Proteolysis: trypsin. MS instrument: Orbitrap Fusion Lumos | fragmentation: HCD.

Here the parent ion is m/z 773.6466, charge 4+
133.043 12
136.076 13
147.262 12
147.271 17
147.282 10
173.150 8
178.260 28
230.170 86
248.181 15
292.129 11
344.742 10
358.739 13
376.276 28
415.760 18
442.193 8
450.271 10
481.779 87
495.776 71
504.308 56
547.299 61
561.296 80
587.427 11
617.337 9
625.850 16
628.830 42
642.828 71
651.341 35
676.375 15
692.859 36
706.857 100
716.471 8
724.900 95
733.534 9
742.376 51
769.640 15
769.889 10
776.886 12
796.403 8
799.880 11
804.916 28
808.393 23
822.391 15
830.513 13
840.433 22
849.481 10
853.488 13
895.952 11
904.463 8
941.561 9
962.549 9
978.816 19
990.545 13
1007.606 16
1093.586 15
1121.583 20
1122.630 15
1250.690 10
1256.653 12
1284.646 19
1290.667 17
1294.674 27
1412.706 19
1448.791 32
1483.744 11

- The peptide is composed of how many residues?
  Residue count: 17.

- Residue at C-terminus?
  Lysine, K.

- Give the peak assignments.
    376.276 y1 +K[+229.1629]
  733.534 y2 +K[+229.1629]
  1007.606 y4 +C[+57.0215]N
  504.308 y4²⁺
  1122.630 y5 +D
  1250.690 y6 +Q
  625.850 y6²⁺
  676.375 y7²⁺ +T
  1448.791 y8 +P
  724.900 y8²⁺
  804.916 y9²⁺ +C[+57.0215]
  840.433 y10²⁺ +A
  904.463 y11²⁺ +Q
  587.427 b1 +[+229.1629]-K[+229.1629]
  716.471 b2 +E
  358.739 b2²⁺
  830.513 b3 +N
  415.760 b3²⁺
  990.545 b4 +C[+57.0215]
  495.776 b4²⁺
  1121.583 b5 +M
  561.296 b5²⁺
  1284.646 b6 +Y
  642.828 b6²⁺
  1412.706 b7 +Q
  706.857 b7²⁺
  1483.744 b8 +A
  742.376 b8²⁺
  822.391 b9²⁺ +C[+57.0215]
  617.337 y6-NH3²⁺
  796.403 y9-NH3²⁺
  895.952 y11-NH3²⁺
  962.549 a4
  1093.586 a5
  1256.653 a6
  292.129 internal YQ
  442.193 internal PTQD
  133.043 C(cam) immonium
  136.076 Y immonium
  230.170 whole tag

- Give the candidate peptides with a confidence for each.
  [+229.1629]-K[+229.1629]ENC[+57.0215]MYQAC[+57.0215]PTQDC[+57.0215]NK[+229.1629]K[+229.1629] 99%